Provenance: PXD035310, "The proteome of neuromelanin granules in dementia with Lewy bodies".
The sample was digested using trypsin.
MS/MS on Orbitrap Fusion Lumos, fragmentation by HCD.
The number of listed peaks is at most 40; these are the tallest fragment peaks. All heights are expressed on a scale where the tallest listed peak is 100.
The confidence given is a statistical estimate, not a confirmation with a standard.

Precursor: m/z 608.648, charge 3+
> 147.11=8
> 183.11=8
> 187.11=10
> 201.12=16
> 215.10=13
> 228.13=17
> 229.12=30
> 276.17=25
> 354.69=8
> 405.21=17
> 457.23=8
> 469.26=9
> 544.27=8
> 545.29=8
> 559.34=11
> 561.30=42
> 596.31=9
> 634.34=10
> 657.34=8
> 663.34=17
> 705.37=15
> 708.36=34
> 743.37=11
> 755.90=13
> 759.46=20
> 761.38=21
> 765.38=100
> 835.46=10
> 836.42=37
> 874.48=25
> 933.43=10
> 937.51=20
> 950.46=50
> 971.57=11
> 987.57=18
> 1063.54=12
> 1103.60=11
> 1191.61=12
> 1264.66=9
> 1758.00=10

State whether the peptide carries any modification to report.
Yes. To report: formylation on K14.

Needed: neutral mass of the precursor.
That works out to 1822.922 Da: (m/z − 1.00728) × 3.

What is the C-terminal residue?
Arginine, symbol R.

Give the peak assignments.
int SL-18 at 183.11, a2 at 187.11, int SL at 201.12, b2 at 215.10, int LN at 228.13, y2 at 276.17, y5^2+ at 354.69, y3 at 405.21, b5-18 at 544.27, y4 at 561.30, y11^2+ at 596.31, y5 at 708.36, b8-18 at 743.37, b8 at 761.38, y6 at 765.38, y7 at 836.42, y8-17 at 933.43, y8 at 950.46, y9 at 1063.54, y11 at 1191.61

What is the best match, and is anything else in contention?
VDFSLAGALNAGFK(fo)ETR, good, 90%

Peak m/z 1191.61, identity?
At m/z 1191.61 the ion is y11, which denotes the last 11 residues (GALNAGFKETR), charge 1+.

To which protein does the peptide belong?
Glial fibrillary acidic protein (GFAP, P14136), residues 50 to 66.